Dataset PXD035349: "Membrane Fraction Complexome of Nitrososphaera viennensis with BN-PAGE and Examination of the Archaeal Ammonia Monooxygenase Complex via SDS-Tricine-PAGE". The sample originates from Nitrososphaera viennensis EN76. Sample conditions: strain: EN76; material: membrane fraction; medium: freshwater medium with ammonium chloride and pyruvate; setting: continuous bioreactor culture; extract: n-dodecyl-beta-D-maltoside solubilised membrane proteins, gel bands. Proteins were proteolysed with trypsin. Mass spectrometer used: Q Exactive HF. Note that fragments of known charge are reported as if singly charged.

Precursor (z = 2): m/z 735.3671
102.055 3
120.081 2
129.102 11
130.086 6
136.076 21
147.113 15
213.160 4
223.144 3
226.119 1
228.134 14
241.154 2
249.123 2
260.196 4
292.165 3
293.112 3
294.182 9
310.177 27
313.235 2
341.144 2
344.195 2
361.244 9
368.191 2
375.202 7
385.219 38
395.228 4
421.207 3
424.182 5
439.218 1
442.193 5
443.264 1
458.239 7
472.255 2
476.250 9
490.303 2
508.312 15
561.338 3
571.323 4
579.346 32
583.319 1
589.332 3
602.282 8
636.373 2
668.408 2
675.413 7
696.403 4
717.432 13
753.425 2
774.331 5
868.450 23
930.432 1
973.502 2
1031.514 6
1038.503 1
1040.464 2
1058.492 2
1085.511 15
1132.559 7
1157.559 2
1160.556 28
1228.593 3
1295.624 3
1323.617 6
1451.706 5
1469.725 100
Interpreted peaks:
102.055 → Imm-E
129.102 → y1-H2O
130.086 → y1-NH3
136.076 → Imm-Y
147.113 → y1
292.165 → y2-H2O
293.112 → int. YE
310.177 → y2
368.191 → b3-NH3
385.219 → b3
421.207 → y3-H2O
439.218 → y3
583.319 → b5
602.282 → y4
668.408 → a6
696.403 → b6
753.425 → b7
774.331 → y6
868.450 → b8
1031.514 → b9
1085.511 → y9
1132.559 → a10
1160.556 → b10
1295.624 → y11-H2O
1323.617 → b11
1469.725 → parent
Suggested sequence: RLDPTIGDYEYK - 0.99
PTMs: none
Mass error: -0.1 ppm
Bond coverage: 8 of 11
Protein: tRNA (guanine(46)-N(7))-methyltransferase (NVIE_015460, A0A060HKM2)
Protein positions: 91-102
Precursor neutral mass: 1468.720 Da
Residues whose order the peaks leave open: R1-D3, P4-T5